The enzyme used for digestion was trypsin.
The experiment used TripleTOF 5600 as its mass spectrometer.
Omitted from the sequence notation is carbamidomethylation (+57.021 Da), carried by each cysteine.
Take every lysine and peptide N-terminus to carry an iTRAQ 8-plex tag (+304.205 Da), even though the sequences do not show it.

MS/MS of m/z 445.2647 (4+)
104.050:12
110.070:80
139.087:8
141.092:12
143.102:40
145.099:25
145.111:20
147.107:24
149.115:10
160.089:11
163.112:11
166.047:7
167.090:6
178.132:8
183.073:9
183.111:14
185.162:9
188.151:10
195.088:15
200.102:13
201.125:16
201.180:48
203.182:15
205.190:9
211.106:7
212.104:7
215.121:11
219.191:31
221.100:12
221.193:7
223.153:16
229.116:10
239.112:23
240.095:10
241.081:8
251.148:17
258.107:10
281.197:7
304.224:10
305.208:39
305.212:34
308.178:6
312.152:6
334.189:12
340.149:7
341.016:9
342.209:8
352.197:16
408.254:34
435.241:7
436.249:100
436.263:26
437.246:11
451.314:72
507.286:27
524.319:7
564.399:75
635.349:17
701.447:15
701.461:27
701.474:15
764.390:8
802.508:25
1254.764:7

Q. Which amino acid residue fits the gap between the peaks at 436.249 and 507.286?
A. They sit 71.037 apart, and that matches alanine (A) (residue mass 71.037).

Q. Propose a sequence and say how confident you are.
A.
#1 MAQEVLTHLK (99%)

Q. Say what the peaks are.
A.
451.314	y1
564.399	y2
701.461	y3
802.508	y4
436.249	b1
507.286	b2
635.349	b3
764.390	b4
408.254	a1
334.189	internal LTH-H2O
352.197	internal LTH
104.050	Imm-M
110.070	Imm-H
305.212	intact tag

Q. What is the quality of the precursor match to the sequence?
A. By calculation the m/z is 445.2668, which means an error of -4.7 ppm.

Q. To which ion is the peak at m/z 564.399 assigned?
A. The peak at m/z 564.399 is assigned to y2, which represents the last 2 residues (LK), charge 1+.